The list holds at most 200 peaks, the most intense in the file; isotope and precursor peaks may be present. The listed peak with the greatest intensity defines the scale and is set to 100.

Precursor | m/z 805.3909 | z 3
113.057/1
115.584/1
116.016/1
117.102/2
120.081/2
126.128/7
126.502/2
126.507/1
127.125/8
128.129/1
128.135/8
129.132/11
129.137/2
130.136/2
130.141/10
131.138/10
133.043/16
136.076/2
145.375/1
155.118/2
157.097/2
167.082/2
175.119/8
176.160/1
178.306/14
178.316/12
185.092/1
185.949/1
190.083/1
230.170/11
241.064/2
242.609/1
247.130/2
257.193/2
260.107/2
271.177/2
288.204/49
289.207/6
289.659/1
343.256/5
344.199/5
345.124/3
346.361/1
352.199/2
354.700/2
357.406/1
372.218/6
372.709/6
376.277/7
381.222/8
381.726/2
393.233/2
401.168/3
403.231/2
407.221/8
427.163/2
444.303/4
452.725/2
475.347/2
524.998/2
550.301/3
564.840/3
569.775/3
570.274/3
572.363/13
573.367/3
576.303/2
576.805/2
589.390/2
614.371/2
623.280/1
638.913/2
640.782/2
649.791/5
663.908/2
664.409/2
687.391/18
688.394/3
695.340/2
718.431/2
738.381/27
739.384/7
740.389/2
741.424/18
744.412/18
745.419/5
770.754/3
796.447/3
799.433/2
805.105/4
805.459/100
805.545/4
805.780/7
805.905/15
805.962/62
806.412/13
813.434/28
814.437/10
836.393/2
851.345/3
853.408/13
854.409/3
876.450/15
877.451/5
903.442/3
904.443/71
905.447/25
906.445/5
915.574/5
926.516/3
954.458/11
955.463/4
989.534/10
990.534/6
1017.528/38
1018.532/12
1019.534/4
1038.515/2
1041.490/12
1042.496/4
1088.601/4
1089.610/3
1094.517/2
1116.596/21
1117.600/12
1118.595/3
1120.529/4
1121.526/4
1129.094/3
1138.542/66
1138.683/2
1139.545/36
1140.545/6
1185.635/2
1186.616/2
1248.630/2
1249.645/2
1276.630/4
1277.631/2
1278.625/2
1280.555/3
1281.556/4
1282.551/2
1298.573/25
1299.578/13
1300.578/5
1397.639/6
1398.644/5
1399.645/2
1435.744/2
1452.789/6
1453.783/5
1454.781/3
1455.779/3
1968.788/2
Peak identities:
120.081 imm(F)
126.128 reporter ion
127.125 reporter ion
128.129 reporter ion
128.135 reporter ion
129.132 reporter ion
129.137 reporter ion
130.136 reporter ion
130.141 reporter ion
131.138 reporter ion
133.043 imm(C(cam))
157.097 internal PS-CO
167.082 internal PS-H2O
175.119 y1
185.092 internal PS
230.170 intact tag
260.107 internal VC(+57.02)
271.177 y2-NH3
288.204 y2
289.207 y2 iso1
343.256 b1
345.124 internal C(+57.02)PS
401.168 internal PSTD
403.231 y3
444.303 b2
550.301 y4
569.775 y10²⁺
570.274 y10²⁺ iso1
572.363 b3
573.367 b3 iso1
640.782 y11-H2O²⁺
649.791 y11²⁺
687.391 b4
688.394 b4 iso1
738.381 y6
739.384 y6 iso1
740.389 y6 iso2
744.412 b5
745.419 b5 iso1
853.408 y7
854.409 y7 iso1
876.450 a6
877.451 a6 iso1
904.443 b6
905.447 b6 iso1
906.445 b6 iso2
954.458 y8
955.463 y8 iso1
989.534 a7
990.534 a7 iso1
1017.528 b7
1018.532 b7 iso1
1019.534 b7 iso2
1041.490 y9
1042.496 y9 iso1
1088.601 a8
1089.610 a8 iso1
1116.596 b8
1117.600 b8 iso1
1118.595 b8 iso2
1120.529 y10-H2O
1121.526 y10-H2O iso1
1138.542 y10
1139.545 y10 iso1
1140.545 y10 iso2
1248.630 a9
1276.630 b9
1277.631 b9 iso1
1278.625 b9 iso2
1280.555 y11-H2O
1281.556 y11-NH3
1282.551 y11-NH3 iso1
1298.573 y11
1299.578 y11 iso1
1300.578 y11 iso2
1397.639 y12
1398.644 y12 iso1
1399.645 y12 iso2
Proposed peptides:
#1 (+229.16)-LTQDGC(+57.02)IVC(+57.02)PSTDSTFDLR [99%]
Mods: a TMT 6/10/11-plex tag on the N-terminus, carbamidomethylation on C6 and carbamidomethylation on C9
Molecular formula: C98[13C]4H165N26[15N]O36S2
Calculated mass: 2413.1457 Da
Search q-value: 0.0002

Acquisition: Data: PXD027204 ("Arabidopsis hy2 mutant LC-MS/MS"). The sample under study is from Arabidopsis thaliana. Sample details: strain: Col-4; material: seedlings; genotype: wild type; medium: half-strength Murashige and Skoog, 1% sucrose, agar; fraction: 5. Proteolytic enzyme: trypsin. Instrument: Orbitrap Fusion Lumos, HCD.